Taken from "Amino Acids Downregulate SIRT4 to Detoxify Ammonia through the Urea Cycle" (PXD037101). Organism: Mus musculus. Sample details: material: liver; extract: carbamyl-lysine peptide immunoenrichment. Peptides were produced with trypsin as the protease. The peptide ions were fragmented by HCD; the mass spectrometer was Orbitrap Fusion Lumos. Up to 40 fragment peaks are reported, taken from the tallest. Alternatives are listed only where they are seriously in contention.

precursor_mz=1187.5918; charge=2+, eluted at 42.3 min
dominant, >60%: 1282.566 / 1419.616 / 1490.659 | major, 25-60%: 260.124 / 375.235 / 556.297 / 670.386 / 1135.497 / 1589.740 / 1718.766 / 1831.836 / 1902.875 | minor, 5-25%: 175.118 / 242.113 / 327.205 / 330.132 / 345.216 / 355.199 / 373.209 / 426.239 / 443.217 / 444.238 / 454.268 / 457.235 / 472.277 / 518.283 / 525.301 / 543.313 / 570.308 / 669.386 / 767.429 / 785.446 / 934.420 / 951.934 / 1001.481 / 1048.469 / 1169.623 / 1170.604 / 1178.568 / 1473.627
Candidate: TGTIVALEVAHFSNGGNSEDLSR 99%
Formula: C100H160N30O37
Precursor error: +5.5 ppm
Intensity explained: 79%
Bonds covered: 14 of 22
From protein: Xanthine dehydrogenase/oxidase (Xdh, Q00519)
Order not fixed by the main ion series: T1-T3, G15-D20, L21-S22
Peaks accounted for: {"y1": 175.118, "b3-H2O": 242.113, "b3": 260.124, "a4": 345.216, "b4-H2O": 355.199, "b4": 373.209, "y3": 375.235, "b5-H2O": 454.268, "b5": 472.277, "b6-H2O": 525.301, "b6": 543.313, "b8-H2O": 767.429, "b8": 785.446, "y9": 934.420, "y18++": 951.934, "y19++": 1001.481, "y10": 1048.469, "y11": 1135.497, "parent-H2O++": 1178.568, "y12": 1282.566, "y13": 1419.616, "y14-NH3": 1473.627, "y14": 1490.659, "y15": 1589.740, "y16": 1718.766, "y17": 1831.836, "y18": 1902.875}